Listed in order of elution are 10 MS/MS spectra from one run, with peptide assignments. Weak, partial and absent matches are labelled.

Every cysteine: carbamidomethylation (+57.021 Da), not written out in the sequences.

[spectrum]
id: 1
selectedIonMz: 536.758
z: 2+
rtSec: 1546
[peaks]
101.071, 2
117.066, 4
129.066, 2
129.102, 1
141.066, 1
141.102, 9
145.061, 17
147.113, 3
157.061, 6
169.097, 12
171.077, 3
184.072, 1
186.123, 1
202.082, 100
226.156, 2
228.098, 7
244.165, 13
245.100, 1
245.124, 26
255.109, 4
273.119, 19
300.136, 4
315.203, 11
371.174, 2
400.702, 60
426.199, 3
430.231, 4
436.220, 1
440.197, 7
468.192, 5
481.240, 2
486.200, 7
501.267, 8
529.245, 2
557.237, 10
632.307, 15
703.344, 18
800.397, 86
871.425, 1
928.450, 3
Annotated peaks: -
Match: not identified

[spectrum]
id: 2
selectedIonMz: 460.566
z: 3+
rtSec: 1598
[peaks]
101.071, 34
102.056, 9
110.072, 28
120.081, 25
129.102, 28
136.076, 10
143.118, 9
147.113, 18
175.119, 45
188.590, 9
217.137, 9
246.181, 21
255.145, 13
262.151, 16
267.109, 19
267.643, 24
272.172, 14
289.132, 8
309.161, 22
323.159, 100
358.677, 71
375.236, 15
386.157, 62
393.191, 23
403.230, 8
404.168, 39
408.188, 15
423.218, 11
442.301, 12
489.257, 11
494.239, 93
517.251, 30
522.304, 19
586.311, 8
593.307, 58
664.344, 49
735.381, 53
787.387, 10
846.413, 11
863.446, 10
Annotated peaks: -
Match: not identified

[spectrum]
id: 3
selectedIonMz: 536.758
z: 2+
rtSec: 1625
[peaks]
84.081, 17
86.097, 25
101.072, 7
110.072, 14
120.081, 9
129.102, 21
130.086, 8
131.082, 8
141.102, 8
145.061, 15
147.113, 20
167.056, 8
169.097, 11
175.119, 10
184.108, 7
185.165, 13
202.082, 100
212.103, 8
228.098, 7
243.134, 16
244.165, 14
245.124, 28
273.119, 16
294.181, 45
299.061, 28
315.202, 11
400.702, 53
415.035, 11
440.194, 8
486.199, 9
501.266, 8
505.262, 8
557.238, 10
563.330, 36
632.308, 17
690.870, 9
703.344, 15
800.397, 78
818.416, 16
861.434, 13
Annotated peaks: -
Match: unknown

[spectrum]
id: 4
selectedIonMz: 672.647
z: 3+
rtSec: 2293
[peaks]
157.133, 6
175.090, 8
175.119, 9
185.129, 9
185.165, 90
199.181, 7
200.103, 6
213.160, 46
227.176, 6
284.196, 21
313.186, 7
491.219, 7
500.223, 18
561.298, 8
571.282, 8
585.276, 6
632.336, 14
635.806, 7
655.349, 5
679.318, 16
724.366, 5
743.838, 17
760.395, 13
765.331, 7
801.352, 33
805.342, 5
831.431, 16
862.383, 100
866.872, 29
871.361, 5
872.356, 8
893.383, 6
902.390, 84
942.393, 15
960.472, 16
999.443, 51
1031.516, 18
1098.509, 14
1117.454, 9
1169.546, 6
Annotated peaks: -
Match: no reliable match

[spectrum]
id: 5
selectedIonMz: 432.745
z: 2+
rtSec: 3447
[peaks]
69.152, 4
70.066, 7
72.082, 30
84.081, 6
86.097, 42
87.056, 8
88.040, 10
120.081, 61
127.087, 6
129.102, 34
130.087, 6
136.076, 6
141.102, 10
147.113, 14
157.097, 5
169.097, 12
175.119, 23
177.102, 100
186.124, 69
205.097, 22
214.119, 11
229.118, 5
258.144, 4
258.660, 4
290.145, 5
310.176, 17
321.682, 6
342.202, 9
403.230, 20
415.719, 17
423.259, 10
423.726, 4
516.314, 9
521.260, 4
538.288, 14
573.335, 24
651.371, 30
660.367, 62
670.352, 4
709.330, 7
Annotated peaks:
mz,ion
147.113,y_1
310.176,y_2
423.259,y_3
258.144,b_3
129.102,y_1-H2O
130.087,y_1-NH3
660.367,y_6-H2O
169.097,b_2-H2O
70.066,immonium P
72.082,immonium V
84.081,immonium K-NH3
86.097,immonium L/I
136.076,immonium Y
Match: SVAPSLYK - possible

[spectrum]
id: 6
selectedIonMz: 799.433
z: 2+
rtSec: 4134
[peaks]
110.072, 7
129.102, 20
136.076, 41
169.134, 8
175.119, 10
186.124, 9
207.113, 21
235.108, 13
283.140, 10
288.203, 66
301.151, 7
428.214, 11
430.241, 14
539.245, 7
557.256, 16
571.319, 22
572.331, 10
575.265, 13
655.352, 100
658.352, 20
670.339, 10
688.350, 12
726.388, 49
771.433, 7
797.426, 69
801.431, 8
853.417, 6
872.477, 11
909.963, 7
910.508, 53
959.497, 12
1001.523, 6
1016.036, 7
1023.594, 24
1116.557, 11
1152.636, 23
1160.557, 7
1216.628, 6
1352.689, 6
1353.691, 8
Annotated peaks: -
Match: unknown
Part of the spectrum fits: YADGKPVEATQIVLSHQHVDETLSPADIR, 4+, precursor 798.16. Ions: y_1 175.119, b_2 235.108, y_2 288.203, y_5 571.319, y_6 658.352, y_7 771.433, y_8 872.477, y_9 1001.523, y_10 1116.557, b_11 1160.557, y_12 1352.689

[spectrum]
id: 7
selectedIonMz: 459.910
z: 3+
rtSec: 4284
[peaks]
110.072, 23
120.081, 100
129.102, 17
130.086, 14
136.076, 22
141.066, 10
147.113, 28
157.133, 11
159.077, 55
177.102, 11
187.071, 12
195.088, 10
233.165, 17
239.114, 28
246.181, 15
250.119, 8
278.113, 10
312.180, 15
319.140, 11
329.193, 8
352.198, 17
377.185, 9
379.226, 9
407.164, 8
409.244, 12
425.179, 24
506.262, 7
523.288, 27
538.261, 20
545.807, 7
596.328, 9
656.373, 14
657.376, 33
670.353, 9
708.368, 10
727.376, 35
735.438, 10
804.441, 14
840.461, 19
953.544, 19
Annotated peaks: -
Match: unassigned

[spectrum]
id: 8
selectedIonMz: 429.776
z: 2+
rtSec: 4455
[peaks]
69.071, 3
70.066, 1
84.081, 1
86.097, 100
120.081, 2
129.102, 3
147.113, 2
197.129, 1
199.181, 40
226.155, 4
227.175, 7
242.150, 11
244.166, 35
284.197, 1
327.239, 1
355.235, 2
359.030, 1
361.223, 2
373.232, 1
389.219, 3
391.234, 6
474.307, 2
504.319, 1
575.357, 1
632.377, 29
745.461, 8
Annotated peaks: -
Match: no reliable match

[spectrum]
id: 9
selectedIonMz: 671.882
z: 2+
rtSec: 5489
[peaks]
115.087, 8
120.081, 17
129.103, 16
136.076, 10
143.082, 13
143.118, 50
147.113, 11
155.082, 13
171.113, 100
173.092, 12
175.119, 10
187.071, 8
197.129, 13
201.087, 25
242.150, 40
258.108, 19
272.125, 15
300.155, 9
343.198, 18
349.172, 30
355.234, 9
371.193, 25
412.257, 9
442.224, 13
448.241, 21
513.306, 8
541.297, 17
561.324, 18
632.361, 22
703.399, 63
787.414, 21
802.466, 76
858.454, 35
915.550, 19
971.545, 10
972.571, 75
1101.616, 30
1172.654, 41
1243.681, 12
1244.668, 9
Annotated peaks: -
Match: unassigned

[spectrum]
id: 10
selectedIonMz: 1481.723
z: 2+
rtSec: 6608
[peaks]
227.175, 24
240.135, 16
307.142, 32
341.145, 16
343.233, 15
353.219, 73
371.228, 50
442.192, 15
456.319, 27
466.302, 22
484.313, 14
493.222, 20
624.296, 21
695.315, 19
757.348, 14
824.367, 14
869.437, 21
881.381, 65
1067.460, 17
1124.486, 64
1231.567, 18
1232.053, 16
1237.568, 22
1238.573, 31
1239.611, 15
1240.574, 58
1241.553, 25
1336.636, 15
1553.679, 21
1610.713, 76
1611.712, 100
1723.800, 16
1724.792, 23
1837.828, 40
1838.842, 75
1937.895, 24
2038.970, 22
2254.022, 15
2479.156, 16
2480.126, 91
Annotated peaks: -
Match: no confident match

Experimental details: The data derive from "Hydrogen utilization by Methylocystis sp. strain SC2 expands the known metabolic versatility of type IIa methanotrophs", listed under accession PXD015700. Biological source: Methylocystis hydrogenophila. Experimental condition: strain: SC2; material: cells. Digestion of the proteins employed trypsin. Acquired on Q Exactive.